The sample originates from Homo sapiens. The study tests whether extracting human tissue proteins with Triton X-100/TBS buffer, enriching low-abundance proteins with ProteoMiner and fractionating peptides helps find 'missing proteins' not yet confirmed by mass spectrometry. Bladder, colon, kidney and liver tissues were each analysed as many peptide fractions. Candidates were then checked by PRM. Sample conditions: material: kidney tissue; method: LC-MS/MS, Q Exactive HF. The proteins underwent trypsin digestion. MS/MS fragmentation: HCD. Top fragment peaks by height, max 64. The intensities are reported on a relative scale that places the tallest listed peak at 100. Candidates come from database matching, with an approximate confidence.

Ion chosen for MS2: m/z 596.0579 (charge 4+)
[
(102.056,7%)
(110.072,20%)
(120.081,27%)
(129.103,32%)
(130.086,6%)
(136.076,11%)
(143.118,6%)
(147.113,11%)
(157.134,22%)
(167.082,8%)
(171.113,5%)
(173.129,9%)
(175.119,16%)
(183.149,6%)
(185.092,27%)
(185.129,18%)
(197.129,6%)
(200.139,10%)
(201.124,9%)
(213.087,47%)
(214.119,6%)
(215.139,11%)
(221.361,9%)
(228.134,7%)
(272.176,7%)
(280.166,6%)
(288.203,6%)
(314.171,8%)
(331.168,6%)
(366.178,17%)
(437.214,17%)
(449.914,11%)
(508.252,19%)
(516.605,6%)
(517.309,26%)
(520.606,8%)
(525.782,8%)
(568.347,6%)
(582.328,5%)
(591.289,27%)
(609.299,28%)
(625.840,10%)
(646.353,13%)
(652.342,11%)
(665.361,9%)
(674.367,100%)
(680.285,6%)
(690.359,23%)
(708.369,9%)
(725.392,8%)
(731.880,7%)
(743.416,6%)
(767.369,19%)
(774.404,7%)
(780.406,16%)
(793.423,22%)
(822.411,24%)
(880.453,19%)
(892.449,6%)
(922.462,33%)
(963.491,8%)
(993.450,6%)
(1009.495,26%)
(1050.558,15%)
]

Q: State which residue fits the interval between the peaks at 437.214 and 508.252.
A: The interval measures 71.038 and matches alanine (A), residue mass 71.037.

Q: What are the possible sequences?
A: DLHAATVNPDPSLKEFEGATLR [near certain]

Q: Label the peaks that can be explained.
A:
* 102.056 = E immonium
* 110.072 = H immonium
* 120.081 = F immonium
* 167.082 = PS-H2O internal
* 175.119 = y1
* 185.092 = PS internal
* 197.129 = TL-H2O internal
* 201.124 = a2
* 213.087 = PD internal
* 214.119 = VN internal
* 215.139 = TL internal
* 288.203 = y2
* 366.178 = b3
* 437.214 = b4
* 449.914 = y12 3+
* 508.252 = b5
* 517.309 = y5
* 520.606 = y14 3+
* 525.782 = y9 2+
* 582.328 = y10 2+
* 591.289 = b6-H2O
* 609.299 = b6
* 625.840 = y11 2+
* 646.353 = y6
* 665.361 = y12-H2O 2+
* 674.367 = y12 2+
* 690.359 = b7-H2O
* 708.369 = b7
* 731.880 = y13 2+
* 780.406 = y14 2+
* 793.423 = y7
* 822.411 = b8
* 922.462 = y8
* 1050.558 = y9